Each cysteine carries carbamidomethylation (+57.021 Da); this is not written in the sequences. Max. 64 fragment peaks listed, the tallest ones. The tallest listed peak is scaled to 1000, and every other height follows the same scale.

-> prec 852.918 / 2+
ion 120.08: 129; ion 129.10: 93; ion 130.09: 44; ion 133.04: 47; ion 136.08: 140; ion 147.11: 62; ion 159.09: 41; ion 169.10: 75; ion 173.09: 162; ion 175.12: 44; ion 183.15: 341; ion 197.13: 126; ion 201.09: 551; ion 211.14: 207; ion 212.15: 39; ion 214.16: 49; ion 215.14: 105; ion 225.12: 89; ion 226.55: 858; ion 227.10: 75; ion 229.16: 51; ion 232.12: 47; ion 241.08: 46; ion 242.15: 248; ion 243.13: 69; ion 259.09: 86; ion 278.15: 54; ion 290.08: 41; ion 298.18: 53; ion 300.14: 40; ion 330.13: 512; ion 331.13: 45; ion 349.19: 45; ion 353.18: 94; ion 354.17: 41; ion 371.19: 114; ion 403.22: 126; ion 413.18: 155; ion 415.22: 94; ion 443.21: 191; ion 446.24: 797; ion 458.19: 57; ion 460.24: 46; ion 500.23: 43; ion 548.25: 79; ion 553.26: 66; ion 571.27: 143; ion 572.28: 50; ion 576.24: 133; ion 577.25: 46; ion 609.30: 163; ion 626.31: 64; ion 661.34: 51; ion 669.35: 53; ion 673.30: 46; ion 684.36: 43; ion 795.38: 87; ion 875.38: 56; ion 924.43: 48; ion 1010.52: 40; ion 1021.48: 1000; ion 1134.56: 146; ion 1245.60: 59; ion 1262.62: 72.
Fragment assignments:
147.11  y1 +K
278.15  y2 +M
349.19  y3 +A
446.24  y4 +P
609.30  y5 +Y
795.38  y6 +W
924.43  y7 +E
1021.48  y8 +P
1134.56  y9 +I
1262.62  y10 +Q
201.09  b2 +AE
330.13  b3 +E
443.21  b4 +I
571.27  b5 +Q
684.36  b6 +I
129.10  y1-H2O
130.09  y1-NH3
1245.60  y10-NH3
553.26  b5-H2O
173.09  a2
415.22  a4
169.10  int PA
183.15  int IP-CO
211.14  int IP
214.16  int IQ-CO
215.14  int EI-CO
225.12  int EI-H2O
227.10  int PE
241.08  int EE-H2O
242.15  int IQ
243.13  int EI
259.09  int EE
300.14  int PAM
353.18  int EIQ-H2O
371.19  int EIQ
413.18  int PEW
500.23  int EEIQ
673.30  int PEWYP
136.08  immonium Y
159.09  immonium W
Assignment: AEEIQIPEWYPAMK
Certainty: confident
Modifications: none; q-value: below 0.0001; Protein match: Carbohydrate ABC transporter substrate-binding protein, CUT1 family (Ferpe_0815, H9UBN8); Species: Fervidobacterium pennivorans; Observed mass: 1703.821 Da; Specificity: one end was not made by the enzyme; Order not fixed by the main ion series: A1-E2

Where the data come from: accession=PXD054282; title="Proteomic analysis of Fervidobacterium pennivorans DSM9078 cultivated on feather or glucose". This sample is of Fervidobacterium pennivorans DSM 9078 origin. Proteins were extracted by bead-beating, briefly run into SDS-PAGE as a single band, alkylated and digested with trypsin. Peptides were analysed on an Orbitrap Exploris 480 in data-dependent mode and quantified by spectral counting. Experimental condition: strain: DSM 9078; genome: CP003260. Protease: trypsin. MS used: Orbitrap Exploris 480.